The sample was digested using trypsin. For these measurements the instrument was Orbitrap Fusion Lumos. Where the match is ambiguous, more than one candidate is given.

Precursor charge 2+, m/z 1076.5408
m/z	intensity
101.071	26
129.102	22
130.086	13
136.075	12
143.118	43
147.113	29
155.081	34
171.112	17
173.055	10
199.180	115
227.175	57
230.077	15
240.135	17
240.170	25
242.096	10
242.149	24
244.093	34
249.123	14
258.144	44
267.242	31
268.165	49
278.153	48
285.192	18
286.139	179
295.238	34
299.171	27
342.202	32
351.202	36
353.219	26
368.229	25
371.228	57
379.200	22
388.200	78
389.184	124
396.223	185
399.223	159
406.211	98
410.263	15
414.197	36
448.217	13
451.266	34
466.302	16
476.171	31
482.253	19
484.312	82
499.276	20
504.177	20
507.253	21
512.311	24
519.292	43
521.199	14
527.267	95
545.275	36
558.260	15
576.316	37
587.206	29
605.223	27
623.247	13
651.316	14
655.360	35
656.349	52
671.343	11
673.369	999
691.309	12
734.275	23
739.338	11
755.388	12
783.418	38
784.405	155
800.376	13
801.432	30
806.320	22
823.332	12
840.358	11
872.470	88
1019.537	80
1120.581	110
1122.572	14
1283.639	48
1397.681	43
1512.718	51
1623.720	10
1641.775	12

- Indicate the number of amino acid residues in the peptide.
  It contains 19 residues.

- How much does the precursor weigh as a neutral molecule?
  2151.067 Da, where the mass equals 2 times (m/z − 1.00728).

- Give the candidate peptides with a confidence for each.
  LLDGIQDNYTFAQPGIQMK (confidence 99%)

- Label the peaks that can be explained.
  101.07 immonium Q, 129.10 y1-H2O, 130.09 y1-NH3, 136.08 immonium Y, 143.12 GI-CO internal, 147.11 y1, 155.08 PG internal, 171.11 GI internal, 173.06 DG internal, 199.18 a2, 227.18 b2, 230.08 DN internal, 242.15 IQ internal, 244.09 QD internal, 249.12 TF internal, 268.17 PGI internal, 278.15 y2, 286.14 LDG internal, 299.17 GIQ internal, 342.20 b3, 371.23 a4, 388.20 y3-H2O, 389.18 y3-NH3, 396.22 QPGI internal, 399.22 b4, 406.21 y3, 414.20 DGIQ internal, 448.22 TFAQ internal, 484.31 a5, 512.31 b5, 519.29 y4, 521.20 QDNY internal, 527.27 PGIQM internal, 576.32 y5, 656.35 y6-NH3, 673.37 y6, 755.39 b7, 784.41 y7-NH3, 801.43 y7, 872.47 y8, 1019.54 y9, 1120.58 y10, 1283.64 y11, 1397.68 y12, 1512.72 y13

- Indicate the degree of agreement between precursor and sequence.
  The calculated m/z equals 1076.5408; accordingly, the error equals 0.0 ppm.